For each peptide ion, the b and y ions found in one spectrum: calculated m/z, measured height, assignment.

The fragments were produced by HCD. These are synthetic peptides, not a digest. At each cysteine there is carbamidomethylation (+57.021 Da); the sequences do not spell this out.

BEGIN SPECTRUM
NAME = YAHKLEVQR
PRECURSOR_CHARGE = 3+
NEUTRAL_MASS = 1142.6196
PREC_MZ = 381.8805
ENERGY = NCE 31
#mz,RelativeIntensity,Ion
175.119,229,y1+
201.627,13,y3++
235.108,66,b2+
303.178,283,y2+
307.176,7,b5++
371.698,7,b6++
372.167,82,b3+
386.737,115,y6++
402.246,463,y3+
421.232,5,b7++
455.267,536,y7++
490.785,190,y8++
500.262,27,b4+
531.289,435,y4+
613.346,14,b5+
644.373,999,y5+
742.388,20,b6+
772.468,872,y6+
909.526,6,y7+
END SPECTRUM

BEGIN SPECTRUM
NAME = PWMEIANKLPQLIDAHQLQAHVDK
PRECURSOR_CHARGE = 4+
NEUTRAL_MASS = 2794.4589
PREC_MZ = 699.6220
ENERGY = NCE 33
#mz,RelativeIntensity,Ion
147.113,172,y1+
262.140,95,y2+
284.139,405,b2+
361.208,60,y3+
415.180,54,b3+
498.267,56,y4+
538.286,73,y9++
544.222,158,b4+
569.304,61,y5+
571.641,165,y15+++
573.804,119,y10++
609.336,42,y16+++
657.307,103,b5+
687.860,36,y12++
697.363,59,y6+
700.375,999,b18+++
728.344,64,b6+
744.402,100,y13++
751.422,82,y20+++
794.436,58,y21+++
808.431,53,y14++
810.447,114,y7+
838.116,174,y22+++
856.958,661,y15++
913.500,105,y16++
938.505,93,y8+
970.482,70,b8+
1261.628,49,y11+
1374.712,44,y12+
END SPECTRUM

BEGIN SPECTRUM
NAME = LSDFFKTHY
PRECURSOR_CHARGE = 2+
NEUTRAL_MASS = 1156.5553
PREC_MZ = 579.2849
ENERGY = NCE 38
#mz,RelativeIntensity,Ion
182.081,162,y1+
201.123,243,b2+
316.150,227,b3+
319.140,999,y2+
348.179,72,y5++
420.188,599,y3+
421.713,189,y6++
463.219,30,b4+
479.227,76,y7++
522.743,74,y8++
548.283,447,y4+
695.351,463,y5+
842.420,195,y6+
957.446,134,y7+
1044.479,242,y8+
END SPECTRUM

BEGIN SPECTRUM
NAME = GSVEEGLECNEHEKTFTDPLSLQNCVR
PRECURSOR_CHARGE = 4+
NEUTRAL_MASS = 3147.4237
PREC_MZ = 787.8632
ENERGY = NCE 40
#mz,RelativeIntensity,Ion
145.061,65,b2+
175.119,529,y1+
274.187,112,y2+
373.172,31,b4+
395.205,61,y6++
434.218,113,y3+
543.790,54,y9++
548.261,404,y4+
676.320,588,y5+
758.339,92,b20+++
789.404,335,y6+
876.436,999,y7+
989.520,134,y8+
1086.572,739,y9+
1201.599,62,y10+
1449.715,58,y12+
END SPECTRUM

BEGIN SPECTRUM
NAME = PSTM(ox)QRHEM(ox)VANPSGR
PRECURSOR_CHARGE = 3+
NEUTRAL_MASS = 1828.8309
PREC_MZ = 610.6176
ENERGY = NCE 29
#mz,RelativeIntensity,Ion
185.092,289,b2+
416.225,493,y4+
492.222,322,b8++
530.268,485,y5+
557.259,599,y10++
565.740,481,b9++
601.305,699,y6+
615.274,293,b10++
650.792,363,b11++
699.339,243,y12++
700.374,227,y7+
707.814,547,b12++
823.380,837,y14++
828.367,265,b15++
866.896,999,y15++
END SPECTRUM

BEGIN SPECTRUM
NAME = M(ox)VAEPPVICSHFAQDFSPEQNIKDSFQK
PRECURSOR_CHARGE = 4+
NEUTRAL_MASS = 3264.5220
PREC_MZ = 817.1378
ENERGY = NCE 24
#mz,RelativeIntensity,Ion
147.113,17,y1+
247.111,311,b2+
275.171,7,y2+
318.148,229,b3+
422.240,7,y3+
445.230,8,y11+++
447.191,243,b4+
509.272,33,y4+
554.293,21,y9++
619.289,7,b11++
624.299,11,y5+
667.341,78,y11++
710.857,23,y12++
740.365,12,b7+
752.394,29,y6+
784.391,64,y13++
805.034,26,y20+++
842.729,13,y21+++
905.934,12,y15++
908.103,50,y23+++
940.453,999,y24+++
941.453,501,y16++
983.468,100,y25+++
1007.147,159,y26+++
1014.987,12,y17++
1207.047,15,y20++
1263.589,14,y21++
1333.675,25,y11+
1361.650,13,y23++
END SPECTRUM

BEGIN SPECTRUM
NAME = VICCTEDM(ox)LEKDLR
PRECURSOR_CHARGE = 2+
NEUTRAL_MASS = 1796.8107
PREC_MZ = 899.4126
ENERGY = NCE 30
#mz,RelativeIntensity,Ion
175.119,142,y1+
213.160,163,b2+
288.203,905,y2+
373.190,223,b3+
403.230,163,y3+
531.325,157,y4+
633.306,40,y10++
660.367,114,y5+
713.321,52,y11++
773.452,57,y6+
793.336,999,y12++
849.878,213,y13++
920.487,141,y7+
1035.514,135,y8+
1164.557,121,y9+
1265.604,212,y10+
1425.635,125,y11+
1585.666,130,y12+
END SPECTRUM

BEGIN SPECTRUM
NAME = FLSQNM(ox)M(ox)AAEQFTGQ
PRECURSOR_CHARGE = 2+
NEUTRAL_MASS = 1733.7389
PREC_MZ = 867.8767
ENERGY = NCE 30
#mz,RelativeIntensity,Ion
147.076,999,y1+
204.098,874,y2+
261.160,179,b2+
305.146,595,y3+
348.192,46,b3+
452.214,268,y4+
580.273,83,y5+
590.293,49,b5+
709.315,39,y6+
737.329,72,b6+
884.364,55,b7+
955.401,154,b8+
1026.438,157,b9+
1155.481,102,b10+
1283.539,79,b11+
END SPECTRUM

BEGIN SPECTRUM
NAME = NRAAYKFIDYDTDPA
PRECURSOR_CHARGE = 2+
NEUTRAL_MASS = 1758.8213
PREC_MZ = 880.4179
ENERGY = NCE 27
#mz,RelativeIntensity,Ion
187.108,570,y2+
271.151,22,b2+
302.135,74,y3+
342.188,10,b3+
403.182,11,y4+
413.226,39,b4+
426.230,14,b7++
482.772,16,b8++
518.209,6,y5+
540.285,60,b9++
576.289,73,b5+
621.817,37,b10++
679.330,160,b11++
681.273,27,y6+
704.384,97,b6+
729.854,54,b12++
787.368,999,b13++
796.300,6,y7+
835.894,18,b14++
851.452,56,b7+
909.384,7,y8+
964.536,103,b8+
1056.452,6,y9+
1079.563,96,b9+
1184.547,11,y10+
1242.627,22,b10+
1347.610,3,y11+
1357.654,38,b11+
1458.701,18,b12+
1489.685,4,y13+
1573.728,185,b13+
END SPECTRUM

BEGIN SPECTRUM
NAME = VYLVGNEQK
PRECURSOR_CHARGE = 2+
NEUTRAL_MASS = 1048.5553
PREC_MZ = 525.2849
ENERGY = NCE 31
#mz,RelativeIntensity,Ion
147.113,32,y1+
263.139,797,b2+
275.171,101,y2+
376.223,196,b3+
394.219,19,y7++
404.214,36,y3+
475.292,5,b4+
518.257,51,y4+
575.278,622,y5+
674.347,718,y6+
787.431,999,y7+
950.494,222,y8+
END SPECTRUM

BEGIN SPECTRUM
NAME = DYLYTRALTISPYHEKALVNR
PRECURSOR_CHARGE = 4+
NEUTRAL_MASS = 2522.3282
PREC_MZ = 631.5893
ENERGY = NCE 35
#mz,RelativeIntensity,Ion
175.119,171,y1+
279.098,659,b2+
289.162,51,y2+
350.727,12,y6++
388.230,78,y3+
392.182,110,b3+
406.701,11,b6++
409.560,27,y10+++
415.248,20,y7++
438.570,21,y11+++
442.219,14,b7++
476.265,9,y12+++
483.778,465,y8++
501.314,109,y4+
565.309,81,y9++
571.321,20,y15+++
572.352,275,y5+
605.827,18,b10++
613.836,445,y10++
623.355,50,y16+++
649.343,14,b11++
657.037,268,y17+++
657.352,610,y11++
700.446,329,y6+
711.392,938,y18+++
713.894,71,y12++
749.087,999,y19+++
764.418,162,y13++
803.441,15,y20+++
820.960,22,y14++
829.489,294,y7+
856.478,28,y15++
883.431,47,b7+
966.548,114,y8+
996.515,24,b8+
1097.563,26,b9+
1129.611,29,y9+
1226.664,27,y10+
1313.696,8,y11+
END SPECTRUM

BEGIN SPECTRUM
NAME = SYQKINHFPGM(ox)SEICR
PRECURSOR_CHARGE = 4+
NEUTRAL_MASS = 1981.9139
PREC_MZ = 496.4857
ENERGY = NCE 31
#mz,RelativeIntensity,Ion
175.119,221,y1+
224.620,27,y3++
251.103,139,b2+
335.150,465,y2+
367.695,18,b6++
379.161,51,b3+
391.533,25,b10+++
436.225,105,b7++
448.234,999,y3+
483.213,21,y8++
509.759,113,b8++
577.276,133,y4+
578.280,74,y14+++
586.796,389,b10++
620.340,52,b5+
660.314,99,b11++
664.308,290,y5+
703.830,54,b12++
871.442,81,b7+
1018.510,83,b8+
END SPECTRUM

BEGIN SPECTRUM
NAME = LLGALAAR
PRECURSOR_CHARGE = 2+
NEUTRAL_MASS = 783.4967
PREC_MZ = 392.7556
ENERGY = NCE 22
#mz,RelativeIntensity,Ion
175.119,8,y1+
215.642,3,y4++
227.175,220,b2+
246.156,9,y2+
251.161,1,y5++
279.672,2,y6++
284.197,33,b3+
317.193,47,y3+
336.214,36,y7++
355.234,24,b4+
430.277,75,y4+
468.318,5,b5+
501.314,37,y5+
539.355,1,b6+
558.336,999,y6+
671.420,108,y7+
END SPECTRUM